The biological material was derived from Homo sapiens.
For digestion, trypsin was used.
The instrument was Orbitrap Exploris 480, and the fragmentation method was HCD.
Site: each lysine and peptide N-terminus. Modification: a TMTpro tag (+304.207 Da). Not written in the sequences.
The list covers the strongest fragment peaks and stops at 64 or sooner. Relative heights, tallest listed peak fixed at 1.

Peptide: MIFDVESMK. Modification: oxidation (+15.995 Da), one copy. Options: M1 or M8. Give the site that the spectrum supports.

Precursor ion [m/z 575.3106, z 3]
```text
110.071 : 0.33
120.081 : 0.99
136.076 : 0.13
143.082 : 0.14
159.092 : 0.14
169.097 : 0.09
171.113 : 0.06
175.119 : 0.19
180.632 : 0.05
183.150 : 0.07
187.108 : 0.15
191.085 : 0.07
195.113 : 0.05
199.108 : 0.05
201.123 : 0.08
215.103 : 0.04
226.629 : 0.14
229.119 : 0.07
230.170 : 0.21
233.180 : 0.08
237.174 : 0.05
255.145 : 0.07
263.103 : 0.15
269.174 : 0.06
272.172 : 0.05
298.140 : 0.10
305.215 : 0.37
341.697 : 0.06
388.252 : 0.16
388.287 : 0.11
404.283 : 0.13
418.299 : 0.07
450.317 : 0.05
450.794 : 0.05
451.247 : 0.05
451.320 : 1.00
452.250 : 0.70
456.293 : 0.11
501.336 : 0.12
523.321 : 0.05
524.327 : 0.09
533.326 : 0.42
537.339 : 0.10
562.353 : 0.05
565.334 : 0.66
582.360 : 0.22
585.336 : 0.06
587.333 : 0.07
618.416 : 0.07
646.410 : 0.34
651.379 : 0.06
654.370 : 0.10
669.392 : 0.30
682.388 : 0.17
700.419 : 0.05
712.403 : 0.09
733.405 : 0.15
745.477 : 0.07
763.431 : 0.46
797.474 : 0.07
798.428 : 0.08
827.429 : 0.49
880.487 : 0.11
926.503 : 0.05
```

The modification is placed on M1, which gives M(+15.99)IFDVESMK. Modification at M1 explains b1 at 452.250, b2 at 565.334 and b4 at 827.429; modification at M8 does not.

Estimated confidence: firm, 99%
Fragment assignments:
- 120.081: Imm-F
- 187.108: int(DV-CO)
- 201.123: int(VE-CO)
- 215.103: int(DV)
- 229.119: int(VE)
- 263.103: int(FD)
- 305.215: cleaved tag
- 451.320: y1
- 452.250: b1
- 501.336: b2-CH4SO
- 537.339: a2
- 565.334: b2
- 582.360: y2
- 651.379: y3-H2O
- 669.392: y3
- 712.403: b3
- 763.431: b4-CH4SO
- 798.428: y4
- 827.429: b4
- 926.503: b5